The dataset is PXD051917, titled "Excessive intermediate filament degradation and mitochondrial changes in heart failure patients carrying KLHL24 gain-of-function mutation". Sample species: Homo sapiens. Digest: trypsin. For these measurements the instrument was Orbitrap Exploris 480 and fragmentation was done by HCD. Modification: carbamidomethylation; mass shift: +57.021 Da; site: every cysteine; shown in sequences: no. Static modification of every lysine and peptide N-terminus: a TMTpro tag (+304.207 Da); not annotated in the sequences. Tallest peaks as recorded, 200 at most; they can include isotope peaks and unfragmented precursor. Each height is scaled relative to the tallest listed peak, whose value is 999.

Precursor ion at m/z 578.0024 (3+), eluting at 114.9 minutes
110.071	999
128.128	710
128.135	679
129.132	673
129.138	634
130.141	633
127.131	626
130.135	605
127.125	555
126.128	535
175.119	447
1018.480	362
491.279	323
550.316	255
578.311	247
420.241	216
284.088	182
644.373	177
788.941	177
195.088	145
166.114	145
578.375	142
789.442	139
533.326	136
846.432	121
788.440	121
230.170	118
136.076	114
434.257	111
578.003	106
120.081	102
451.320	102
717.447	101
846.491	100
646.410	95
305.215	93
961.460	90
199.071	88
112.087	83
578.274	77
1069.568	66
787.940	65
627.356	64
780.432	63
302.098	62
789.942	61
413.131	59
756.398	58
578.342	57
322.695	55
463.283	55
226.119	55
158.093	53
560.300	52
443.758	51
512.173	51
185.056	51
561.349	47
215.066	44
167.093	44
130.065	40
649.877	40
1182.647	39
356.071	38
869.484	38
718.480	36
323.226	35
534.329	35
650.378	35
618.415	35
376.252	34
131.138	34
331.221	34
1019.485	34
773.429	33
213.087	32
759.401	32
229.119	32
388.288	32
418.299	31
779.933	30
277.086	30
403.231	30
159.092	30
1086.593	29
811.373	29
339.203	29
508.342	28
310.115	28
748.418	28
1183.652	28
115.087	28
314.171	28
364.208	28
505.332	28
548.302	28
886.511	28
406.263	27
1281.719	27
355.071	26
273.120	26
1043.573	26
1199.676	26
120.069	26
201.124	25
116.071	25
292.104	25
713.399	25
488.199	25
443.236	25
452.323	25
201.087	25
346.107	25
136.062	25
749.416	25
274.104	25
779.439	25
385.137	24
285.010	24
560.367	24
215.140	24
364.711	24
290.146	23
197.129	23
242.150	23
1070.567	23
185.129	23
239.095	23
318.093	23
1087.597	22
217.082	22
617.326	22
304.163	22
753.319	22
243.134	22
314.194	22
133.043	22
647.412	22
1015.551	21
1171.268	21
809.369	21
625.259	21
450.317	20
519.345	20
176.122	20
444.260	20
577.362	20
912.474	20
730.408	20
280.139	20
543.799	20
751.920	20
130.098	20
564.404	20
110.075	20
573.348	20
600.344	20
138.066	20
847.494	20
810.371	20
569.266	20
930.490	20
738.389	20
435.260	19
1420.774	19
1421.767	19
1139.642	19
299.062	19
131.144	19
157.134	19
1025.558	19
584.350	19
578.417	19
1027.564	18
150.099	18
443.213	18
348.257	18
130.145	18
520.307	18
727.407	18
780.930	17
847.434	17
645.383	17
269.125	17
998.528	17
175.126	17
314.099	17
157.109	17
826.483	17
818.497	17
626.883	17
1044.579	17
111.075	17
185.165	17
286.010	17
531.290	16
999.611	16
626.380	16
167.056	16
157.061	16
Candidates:
1. EVLAELEALERR (confidence 99%)
Elemental formula: C69[13C]7H131N19[15N]2O24 | Monoisotopic mass: 1730.9851 Da | Precursor error: +0.1 ppm | Bond coverage: 10 of 11 | Source protein: Phosphoenolpyruvate carboxykinase [GTP], mitochondrial (PCK2, Q16822) | Residues: 625-636 | Species: Homo sapiens | Observed mass: 1730.985 Da | Order taken from the database: L9-E10
Ions assigned: 112.087 -> R-NH3 immonium; 126.128 -> reporter; 127.125 -> reporter; 127.131 -> reporter; 128.128 -> reporter; 128.135 -> reporter; 129.132 -> reporter; 129.138 -> reporter; 130.135 -> reporter; 130.141 -> reporter; 130.145 -> reporter; 131.138 -> reporter; 131.144 -> reporter; 157.109 -> y1-H2O; 158.093 -> y1-NH3; 166.114 -> y2++; 175.119 -> y1; 176.122 -> y1 M+1; 305.215 -> tag ion; 314.171 -> LAE internal; 314.194 -> y2-NH3; 322.695 -> y5++; 331.221 -> y2; 406.263 -> a1; 434.257 -> b1; 435.260 -> b1 M+1; 443.213 -> AELE internal; 443.236 -> y3-NH3; 443.758 -> y7++; 444.260 -> y7++ M+1; 505.332 -> a2; 533.326 -> b2; 534.329 -> b2 M+1; 543.799 -> y9++; 573.348 -> y4; 578.003 -> prec+++; 578.342 -> prec+++ M+1; 600.344 -> y10++; 618.415 -> a3; 626.380 -> y5-H2O; 627.356 -> y5-NH3; 646.410 -> b3; 647.412 -> b3 M+1; 649.877 -> y11++; 650.378 -> y11++ M+1; 717.447 -> b4; 756.398 -> y6-NH3; 773.429 -> y6; 779.439 -> b11++; 818.497 -> a5; 846.491 -> b5; 847.494 -> b5 M+1; 869.484 -> y7-NH3; 886.511 -> y7; 998.528 -> y8-NH3; 1015.551 -> y8; 1069.568 -> y9-NH3; 1070.567 -> y9-NH3 M+1; 1086.593 -> y9; 1087.597 -> y9 M+1; 1182.647 -> y10-NH3; 1183.652 -> y10-NH3 M+1; 1199.676 -> y10; 1281.719 -> y11-NH3